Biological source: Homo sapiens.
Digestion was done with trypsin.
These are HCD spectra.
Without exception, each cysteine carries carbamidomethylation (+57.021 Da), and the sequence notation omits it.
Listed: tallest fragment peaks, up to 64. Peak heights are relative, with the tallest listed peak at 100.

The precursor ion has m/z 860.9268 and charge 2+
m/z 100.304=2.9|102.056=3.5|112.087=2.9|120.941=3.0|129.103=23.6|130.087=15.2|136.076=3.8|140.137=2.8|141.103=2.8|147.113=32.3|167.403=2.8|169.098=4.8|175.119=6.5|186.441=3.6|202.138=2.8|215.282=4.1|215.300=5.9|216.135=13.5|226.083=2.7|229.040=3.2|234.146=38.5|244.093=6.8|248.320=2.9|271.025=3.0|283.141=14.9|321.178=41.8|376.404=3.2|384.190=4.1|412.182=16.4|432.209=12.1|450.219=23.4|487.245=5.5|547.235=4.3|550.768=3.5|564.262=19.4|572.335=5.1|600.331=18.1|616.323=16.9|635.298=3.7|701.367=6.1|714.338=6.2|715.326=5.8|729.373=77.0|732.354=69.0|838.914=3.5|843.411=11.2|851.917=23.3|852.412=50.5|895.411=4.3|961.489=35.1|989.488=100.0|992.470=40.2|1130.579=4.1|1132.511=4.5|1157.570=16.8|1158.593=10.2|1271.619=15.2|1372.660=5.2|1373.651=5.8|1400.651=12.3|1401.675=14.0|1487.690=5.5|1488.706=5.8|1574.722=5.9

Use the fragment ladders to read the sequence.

At charge 2+, a precursor m/z of 860.9268 gives a neutral mass of 1719.839 Da.

y series from the C-terminal end, starting value H2O + H+ (19.018):
y1 147.113: +128.095 = K
y2 234.146: +87.033 = S
y3 321.178: +87.032 = S
y4 450.219: +129.041 = E
y5 564.262: +114.043 = N
y6 635.298: +71.036 = A
y7 732.354: +97.056 = P
y8 895.411: +163.057 = Y
y9 992.470: +97.059 = P
Taking the last y ion from MH+ leaves 728.38 = a gap of unknown composition

b ions in order from the N-terminus, measured from a proton (1.007):
b(n) 487.245: +486.238 = a gap of unknown composition
b(n) 600.331: +113.086 = L/I
b(n) 729.373: +129.042 = E
b(n) 989.488: +260.115 = a gap (could be L/I + M(+15.99), or P + Y, in either order)
b(n) 1157.570: +168.082 = a gap (could be A + P, in either order)
b(n) 1271.619: +114.049 = N
b(n) 1400.651: +129.032 = E
b(n) 1487.690: +87.039 = S
b(n) 1574.722: +87.032 = S
Mass difference, last b ion to MH+ minus H2O: 128.11 = K

So far the sequence reads (486.238 Da)LEPYPANESSK, with masses in place of the unread parts. Any L could be I.

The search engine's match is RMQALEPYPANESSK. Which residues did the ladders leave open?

RMQA weighs 486.237, for the gap of 486.238.
Total: 1719.825 Da calculated, 1719.839 Da from the precursor.

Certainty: 99%
Peak annotations: 989.488: b8, 729.373: b6, 732.354: y7, 852.412: precursor-NH3++, 321.178: y3, 992.470: y9, 234.146: y2, 961.489: a8, 147.113: y1, 129.103: y1-H2O, 450.219: y4, 851.917: precursor-H2O++, 564.262: y5, 600.331: b5, 1157.570: b10, 412.182: internal-PANE, 130.087: y1-NH3, 1271.619: b11, 283.141: internal-PAN, 216.135: y2-H2O, 1400.651: b12, 432.209: y4-H2O, 244.093: internal-NE, 714.338: y7-H2O, 1574.722: b14, 715.326: y7-NH3, 1488.706: b13 M+1, 1487.690: b13, 487.245: b4, 1372.660: a12, 572.335: a5, 169.098: internal-PA, 547.235: y5-NH3, 895.411: y8, 136.076: imm Y, 635.298: y6, 102.056: imm E, 112.087: imm R-NH3, 141.103: internal-PA-CO, 226.083: internal-NE-H2O